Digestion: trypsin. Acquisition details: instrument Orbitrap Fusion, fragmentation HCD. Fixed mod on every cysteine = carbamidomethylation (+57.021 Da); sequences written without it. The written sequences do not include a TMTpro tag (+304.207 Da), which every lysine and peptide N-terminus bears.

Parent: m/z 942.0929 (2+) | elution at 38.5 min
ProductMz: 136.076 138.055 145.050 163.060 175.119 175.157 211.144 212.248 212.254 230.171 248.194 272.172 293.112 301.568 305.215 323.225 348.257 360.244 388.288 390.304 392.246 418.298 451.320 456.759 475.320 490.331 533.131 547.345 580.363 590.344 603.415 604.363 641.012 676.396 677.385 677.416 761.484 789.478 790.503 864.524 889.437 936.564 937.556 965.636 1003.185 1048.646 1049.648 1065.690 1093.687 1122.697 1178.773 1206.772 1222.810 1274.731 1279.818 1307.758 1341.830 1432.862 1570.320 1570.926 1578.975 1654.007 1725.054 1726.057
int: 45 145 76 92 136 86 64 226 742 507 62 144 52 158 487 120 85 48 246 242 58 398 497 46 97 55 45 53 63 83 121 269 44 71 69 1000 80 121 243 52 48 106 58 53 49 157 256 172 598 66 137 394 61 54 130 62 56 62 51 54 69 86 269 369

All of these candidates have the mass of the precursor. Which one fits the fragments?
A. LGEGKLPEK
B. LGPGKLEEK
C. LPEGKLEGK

A

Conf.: near certain
Assignments: y1 = 451.32, y2 = 580.36, y3 = 677.42, y4 = 790.50, y5 = 1222.81, y6 = 1279.82, b1 = 418.30, b2 = 475.32, b3 = 604.36, b5 = 1093.69, b5 2+ = 547.35, b6 = 1206.77, b8 = 1432.86, a1 = 390.30, a5 = 1065.69, a6 = 1178.77, GKL internal = 603.42, GEGK internal = 676.40, tag ion = 305.22